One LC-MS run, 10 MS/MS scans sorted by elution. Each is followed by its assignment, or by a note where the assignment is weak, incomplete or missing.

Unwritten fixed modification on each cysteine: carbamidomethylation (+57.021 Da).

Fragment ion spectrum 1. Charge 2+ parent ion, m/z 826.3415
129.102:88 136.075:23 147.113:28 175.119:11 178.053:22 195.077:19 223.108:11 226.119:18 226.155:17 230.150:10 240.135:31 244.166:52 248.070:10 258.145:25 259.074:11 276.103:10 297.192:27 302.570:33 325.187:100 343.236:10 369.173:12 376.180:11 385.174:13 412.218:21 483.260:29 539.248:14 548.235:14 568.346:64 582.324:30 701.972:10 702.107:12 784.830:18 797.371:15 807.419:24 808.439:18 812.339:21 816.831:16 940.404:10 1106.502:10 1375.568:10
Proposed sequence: QM[Oxidation]YSGQQGSEYNDK with an M+1 precursor (90%)
What each peak is: {"147.113": "y(1)", "376.180": "y(3)", "539.248": "y(4)", "812.339": "y(7)", "940.404": "y(8)", "1375.568": "y(12)", "276.103": "b(2)", "129.102": "y(1)-H2O", "259.074": "b(2)-NH3", "816.831": "precursor-H2O^2", "136.075": "Imm-Y"}

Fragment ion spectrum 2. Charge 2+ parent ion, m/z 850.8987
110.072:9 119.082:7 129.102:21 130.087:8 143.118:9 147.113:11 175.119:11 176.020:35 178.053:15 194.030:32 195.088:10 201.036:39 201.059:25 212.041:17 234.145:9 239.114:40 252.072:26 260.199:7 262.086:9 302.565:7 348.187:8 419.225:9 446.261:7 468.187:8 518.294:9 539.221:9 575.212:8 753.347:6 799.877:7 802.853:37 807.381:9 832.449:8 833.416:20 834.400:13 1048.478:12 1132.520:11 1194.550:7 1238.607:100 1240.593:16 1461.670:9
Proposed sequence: THNDALTNAEDVANSK with an M+1 precursor (99%)
What each peak is: {"147.113": "y(1)", "234.145": "y(2)", "348.187": "y(3)", "419.225": "y(4)", "518.294": "y(5)", "1048.478": "y(10)", "1461.670": "y(14)", "799.877": "y(15)^2", "239.114": "b(2)", "468.187": "b(4)", "539.221": "b(5)", "753.347": "b(7)", "129.102": "y(1)-H2O", "130.087": "y(1)-NH3", "110.072": "Imm-H"}

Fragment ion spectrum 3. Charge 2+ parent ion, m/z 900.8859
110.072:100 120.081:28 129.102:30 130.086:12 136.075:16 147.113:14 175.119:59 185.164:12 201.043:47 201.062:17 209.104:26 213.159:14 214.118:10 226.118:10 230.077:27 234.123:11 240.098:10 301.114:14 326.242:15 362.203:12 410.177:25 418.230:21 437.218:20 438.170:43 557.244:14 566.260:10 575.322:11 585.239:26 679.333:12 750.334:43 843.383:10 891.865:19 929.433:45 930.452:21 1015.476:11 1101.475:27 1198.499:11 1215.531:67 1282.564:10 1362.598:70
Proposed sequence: NDAHFNGDSYLEFDR with an M+1 precursor (99%)
What each peak is: {"175.119": "y(1)", "437.218": "y(3)", "566.260": "y(4)", "679.333": "y(5)", "929.433": "y(7)", "1101.475": "y(9)", "1215.531": "y(10)", "1362.598": "y(11)", "750.334": "y(12)^2", "230.077": "b(2)", "301.114": "b(3)", "438.170": "b(4)", "585.239": "b(5)", "1198.499": "y(10)-NH3", "410.177": "a(4)", "557.244": "a(5)", "891.865": "precursor-NH3^2", "209.104": "internal AH", "110.072": "Imm-H", "120.081": "Imm-F", "136.075": "Imm-Y"}

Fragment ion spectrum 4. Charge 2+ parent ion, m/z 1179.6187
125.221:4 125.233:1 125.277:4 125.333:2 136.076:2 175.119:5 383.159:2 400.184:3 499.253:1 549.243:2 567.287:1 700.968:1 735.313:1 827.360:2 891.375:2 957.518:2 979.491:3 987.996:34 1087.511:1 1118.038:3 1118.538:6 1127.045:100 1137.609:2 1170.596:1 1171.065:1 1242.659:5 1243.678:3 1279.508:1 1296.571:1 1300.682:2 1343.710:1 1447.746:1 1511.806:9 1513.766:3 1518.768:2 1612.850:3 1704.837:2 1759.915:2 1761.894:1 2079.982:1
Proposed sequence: VNGEVVFTPATPHAAVTVYTQR with an M+1 precursor (90%)
What each peak is: {"175.119": "y(1)", "567.287": "y(4)", "1242.659": "y(11)", "1343.710": "y(12)", "1511.806": "y(14)", "1612.850": "y(15)", "1759.915": "y(16)", "400.184": "b(4)", "499.253": "b(5)", "383.159": "b(4)-NH3", "1170.596": "precursor-NH3^2", "136.076": "Imm-Y"}

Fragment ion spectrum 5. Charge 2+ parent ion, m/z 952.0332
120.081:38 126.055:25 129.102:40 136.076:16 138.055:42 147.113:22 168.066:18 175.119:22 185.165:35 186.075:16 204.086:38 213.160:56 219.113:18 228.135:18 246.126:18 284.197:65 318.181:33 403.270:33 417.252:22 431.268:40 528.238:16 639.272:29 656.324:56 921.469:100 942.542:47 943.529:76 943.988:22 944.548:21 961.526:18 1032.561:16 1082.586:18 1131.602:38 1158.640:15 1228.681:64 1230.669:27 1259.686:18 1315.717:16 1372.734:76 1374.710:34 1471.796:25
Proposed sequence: IVAFVGSPVASEEKELVK with an M+1 precursor (99%)
What each peak is: {"147.113": "y(1)", "961.526": "y(8)", "1032.561": "y(9)", "1228.681": "y(11)", "1315.717": "y(12)", "1372.734": "y(13)", "1471.796": "y(14)", "213.160": "b(2)", "284.197": "b(3)", "431.268": "b(4)", "129.102": "y(1)-H2O", "185.165": "a(2)", "403.270": "a(4)", "942.542": "precursor-H2O^2", "318.181": "internal VAF", "417.252": "internal VAFV", "120.081": "Imm-F"}

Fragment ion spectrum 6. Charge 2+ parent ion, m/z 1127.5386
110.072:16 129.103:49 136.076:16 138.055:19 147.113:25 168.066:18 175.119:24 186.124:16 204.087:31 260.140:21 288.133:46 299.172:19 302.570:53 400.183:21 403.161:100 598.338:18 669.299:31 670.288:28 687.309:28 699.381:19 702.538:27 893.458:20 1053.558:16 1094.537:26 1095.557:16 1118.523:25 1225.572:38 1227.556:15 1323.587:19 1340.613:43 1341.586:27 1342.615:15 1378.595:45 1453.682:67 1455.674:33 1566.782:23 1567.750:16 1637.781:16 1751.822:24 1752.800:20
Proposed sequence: TWDVNAILDMNSGHTHNTVK with an M+1 precursor (99%)
What each peak is: {"147.113": "y(1)", "598.338": "y(5)", "699.381": "y(6)", "893.458": "y(8)", "1094.537": "y(10)", "1225.572": "y(11)", "1340.613": "y(12)", "1453.682": "y(13)", "1566.782": "y(14)", "1637.781": "y(15)", "1751.822": "y(16)", "288.133": "b(2)", "403.161": "b(3)", "687.309": "b(6)", "129.103": "y(1)-H2O", "1323.587": "y(12)-NH3", "669.299": "b(6)-H2O", "670.288": "b(6)-NH3", "1342.615": "b(12)-H2O", "260.140": "a(2)", "1118.523": "precursor-NH3^2", "299.172": "internal NAI", "400.183": "internal DVNA", "110.072": "Imm-H"}

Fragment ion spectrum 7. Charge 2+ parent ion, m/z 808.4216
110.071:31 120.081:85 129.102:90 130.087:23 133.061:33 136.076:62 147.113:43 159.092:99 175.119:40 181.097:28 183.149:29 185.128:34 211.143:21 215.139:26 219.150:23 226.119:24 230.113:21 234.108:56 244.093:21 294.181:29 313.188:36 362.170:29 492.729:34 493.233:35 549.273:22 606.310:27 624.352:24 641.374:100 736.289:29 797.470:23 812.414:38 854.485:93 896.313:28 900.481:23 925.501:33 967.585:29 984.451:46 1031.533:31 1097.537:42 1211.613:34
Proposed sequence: EYHGNVVNALVALTN with an M+2 precursor (50%)
What each peak is: {"133.061": "y(1)", "234.108": "y(2)", "984.451": "b(9)", "492.729": "b(9)^2", "1097.537": "b(10)", "549.273": "b(10)^2", "313.188": "internal NVV", "110.071": "Imm-H", "136.076": "Imm-Y", "493.233": "b(9)^2 isotope"}

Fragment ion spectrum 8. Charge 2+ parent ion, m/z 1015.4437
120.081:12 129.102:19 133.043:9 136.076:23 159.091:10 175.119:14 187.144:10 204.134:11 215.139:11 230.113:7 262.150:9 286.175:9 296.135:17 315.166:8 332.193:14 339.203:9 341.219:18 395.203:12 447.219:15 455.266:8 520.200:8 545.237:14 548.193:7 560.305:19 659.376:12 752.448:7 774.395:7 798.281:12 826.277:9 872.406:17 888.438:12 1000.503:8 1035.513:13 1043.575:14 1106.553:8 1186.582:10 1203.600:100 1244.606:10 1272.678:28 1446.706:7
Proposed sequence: YDSGCGWPAFNDVLDQGK with an M+1 precursor (99%)
What each peak is: {"204.134": "y(2)", "332.193": "y(3)", "447.219": "y(4)", "560.305": "y(5)", "659.376": "y(6)", "774.395": "y(7)", "888.438": "y(8)", "1035.513": "y(9)", "1106.553": "y(10)", "1203.600": "y(11)", "1446.706": "y(13)", "826.277": "b(7)", "129.102": "y(1)-H2O", "315.166": "y(3)-NH3", "1186.582": "y(11)-NH3", "545.237": "internal PAFND", "120.081": "Imm-F", "133.043": "Imm-C(cam)", "136.076": "Imm-Y", "159.091": "Imm-W"}

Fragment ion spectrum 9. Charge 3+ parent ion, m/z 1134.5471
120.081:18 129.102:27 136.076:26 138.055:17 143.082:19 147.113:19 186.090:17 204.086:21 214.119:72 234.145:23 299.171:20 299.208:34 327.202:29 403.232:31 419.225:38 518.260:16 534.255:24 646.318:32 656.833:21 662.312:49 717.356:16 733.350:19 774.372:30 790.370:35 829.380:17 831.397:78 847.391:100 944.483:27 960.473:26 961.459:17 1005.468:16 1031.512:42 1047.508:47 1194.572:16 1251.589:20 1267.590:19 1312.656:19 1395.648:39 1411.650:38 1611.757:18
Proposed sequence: AAAISDNSFGAGEANLQGLSLGSGYSLGGAGADGQSK with an M+3 precursor (90%)
What each peak is: {"147.113": "y(1)", "234.145": "y(2)", "419.225": "y(4)", "534.255": "y(5)", "662.312": "y(7)", "733.350": "y(8)", "790.370": "y(9)", "847.391": "y(10)", "960.473": "y(11)", "1047.508": "y(12)", "1267.590": "y(14)", "1411.650": "y(16)", "1611.757": "y(18)", "143.082": "b(2)", "214.119": "b(3)", "327.202": "b(4)", "1005.468": "b(11)", "129.102": "y(1)-H2O", "829.380": "y(10)-H2O", "299.208": "a(4)", "299.171": "internal ANL", "120.081": "Imm-F", "136.076": "Imm-Y"}

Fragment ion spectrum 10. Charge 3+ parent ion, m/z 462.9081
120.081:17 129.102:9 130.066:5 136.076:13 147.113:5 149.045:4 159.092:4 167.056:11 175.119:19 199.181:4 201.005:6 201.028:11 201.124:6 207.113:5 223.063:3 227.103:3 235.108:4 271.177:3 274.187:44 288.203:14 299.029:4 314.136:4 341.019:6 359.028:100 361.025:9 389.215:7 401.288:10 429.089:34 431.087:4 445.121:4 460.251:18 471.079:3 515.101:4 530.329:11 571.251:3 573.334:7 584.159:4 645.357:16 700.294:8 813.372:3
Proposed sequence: SPEWAELIADVR with an M+1 precursor (99%)
What each peak is: {"175.119": "y(1)", "274.187": "y(2)", "389.215": "y(3)", "460.251": "y(4)", "573.334": "y(5)", "314.136": "b(3)", "571.251": "b(5)", "700.294": "b(6)", "813.372": "b(7)", "159.092": "Imm-W"}

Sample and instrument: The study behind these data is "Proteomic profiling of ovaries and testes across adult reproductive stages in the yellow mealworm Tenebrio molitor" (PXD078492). Species sampled: Tenebrio molitor. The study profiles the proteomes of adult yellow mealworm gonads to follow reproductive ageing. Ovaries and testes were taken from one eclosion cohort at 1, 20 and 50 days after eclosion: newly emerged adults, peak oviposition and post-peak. Gonad proteins digested to peptides; EASY-nLC 1200 with C18 trap and 15 cm analytical column, 120-min gradient, Q Exactive HF, data-dependent acquisition. Sample conditions: material: ovary; time: 1 days post-eclosion. The proteins were cleaved with trypsin. Fragmentation: HCD; instrument: Q Exactive HF.